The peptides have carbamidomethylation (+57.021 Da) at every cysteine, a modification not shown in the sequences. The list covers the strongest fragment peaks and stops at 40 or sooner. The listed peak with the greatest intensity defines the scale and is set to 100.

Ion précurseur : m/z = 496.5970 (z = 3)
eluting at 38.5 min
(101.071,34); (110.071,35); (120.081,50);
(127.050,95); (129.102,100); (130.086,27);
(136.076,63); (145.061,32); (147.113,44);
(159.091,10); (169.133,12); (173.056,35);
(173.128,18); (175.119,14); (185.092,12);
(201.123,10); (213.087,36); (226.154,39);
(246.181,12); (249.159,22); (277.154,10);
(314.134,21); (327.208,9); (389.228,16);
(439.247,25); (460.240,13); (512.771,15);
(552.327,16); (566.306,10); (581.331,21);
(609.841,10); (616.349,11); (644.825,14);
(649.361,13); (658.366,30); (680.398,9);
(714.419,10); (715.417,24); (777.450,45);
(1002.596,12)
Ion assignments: y_1-H2O+ = 129.102; Imm-F = 120.081; y_7+ = 777.450; y_1+ = 147.113; b_2+ = 173.056; a_2+ = 145.061; y_12++ = 658.366; y_1-NH3+ = 130.086; y_12+++ = 439.247; internal-PDT = 314.134; y_5+ = 581.331; y_10++ = 552.327; y_7++ = 389.228; y_12-H2O++ = 649.361; y_2+ = 246.181; y_9+ = 1002.596; y_11++ = 609.841; y_6+ = 680.398
Peptide call: GDPDTPKPVSFTVK
P(correct): 0.99
Runners-up: -
PTMs: none
Formula: C67H106N16O22
Mass error: +1.6 ppm
Intensity explained: 50%
Protein match: Cathelicidin antimicrobial peptide (CAMP, P49913)
Residues: 69-82
Taxon: Homo sapiens
Order taken from the database: G1-D2, P6-K7, S10-T12

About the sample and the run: Sampled organism(s): Homo sapiens. Conditions of this sample: material: ejaculated spermatozoa. Precursors were fragmented using HCD.